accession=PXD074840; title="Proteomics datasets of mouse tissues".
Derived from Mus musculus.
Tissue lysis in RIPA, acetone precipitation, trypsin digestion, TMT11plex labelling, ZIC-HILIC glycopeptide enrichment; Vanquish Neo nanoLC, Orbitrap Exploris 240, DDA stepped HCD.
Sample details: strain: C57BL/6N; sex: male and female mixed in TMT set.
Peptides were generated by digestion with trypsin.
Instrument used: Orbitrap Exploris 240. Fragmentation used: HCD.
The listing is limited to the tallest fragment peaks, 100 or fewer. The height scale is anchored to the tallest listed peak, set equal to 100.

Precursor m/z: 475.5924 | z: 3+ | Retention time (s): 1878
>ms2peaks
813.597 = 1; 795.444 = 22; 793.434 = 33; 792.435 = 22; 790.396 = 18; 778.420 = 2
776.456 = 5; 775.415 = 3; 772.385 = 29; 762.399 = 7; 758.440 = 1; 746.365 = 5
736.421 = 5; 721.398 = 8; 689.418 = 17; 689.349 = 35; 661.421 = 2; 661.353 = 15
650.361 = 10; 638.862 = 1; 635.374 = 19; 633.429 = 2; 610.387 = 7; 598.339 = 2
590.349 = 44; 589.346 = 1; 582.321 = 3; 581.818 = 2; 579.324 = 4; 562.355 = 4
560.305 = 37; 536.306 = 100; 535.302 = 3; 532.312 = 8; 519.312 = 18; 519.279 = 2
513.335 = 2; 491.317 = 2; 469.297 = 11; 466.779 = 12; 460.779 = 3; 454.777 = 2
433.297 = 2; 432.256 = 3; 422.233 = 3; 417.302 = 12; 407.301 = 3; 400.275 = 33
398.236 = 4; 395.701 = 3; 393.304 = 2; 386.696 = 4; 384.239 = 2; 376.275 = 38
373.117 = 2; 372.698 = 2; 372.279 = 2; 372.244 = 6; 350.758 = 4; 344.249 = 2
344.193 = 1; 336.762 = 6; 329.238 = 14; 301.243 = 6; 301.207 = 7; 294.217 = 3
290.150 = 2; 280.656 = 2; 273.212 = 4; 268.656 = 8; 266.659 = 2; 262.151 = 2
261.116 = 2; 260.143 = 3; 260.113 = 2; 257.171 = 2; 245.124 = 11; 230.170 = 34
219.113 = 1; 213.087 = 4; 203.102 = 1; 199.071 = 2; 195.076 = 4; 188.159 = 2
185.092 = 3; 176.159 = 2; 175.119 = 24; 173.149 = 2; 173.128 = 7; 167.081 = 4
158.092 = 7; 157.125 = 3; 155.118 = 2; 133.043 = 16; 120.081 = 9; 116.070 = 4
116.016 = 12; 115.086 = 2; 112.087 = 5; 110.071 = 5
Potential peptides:
* (+229.16)-VAC(+57.02)ETVC(+57.02)K(+229.16)	confident, 99%
Monoisotopic mass: 1423.7569 Da
Cleavages seen: 7 of 7
Taxon: Mus musculus
Residues the ladder does not order: none
Annotation: 133.04 imm. C(cam), 230.17 tag ion, 260.14 y(2)-NH3(2+), 268.66 y(2)(2+), 301.24 a(1), 329.24 b(1), 372.28 a(2), 376.28 y(1), 400.28 b(2), 519.28 y(2)-NH3, 532.31 a(3), 536.31 y(2), 560.31 b(3), 635.37 y(3), 661.35 a(4), 689.35 b(4), 736.42 y(4), 762.40 a(5), 772.39 b(5)-H2O, 790.40 b(5)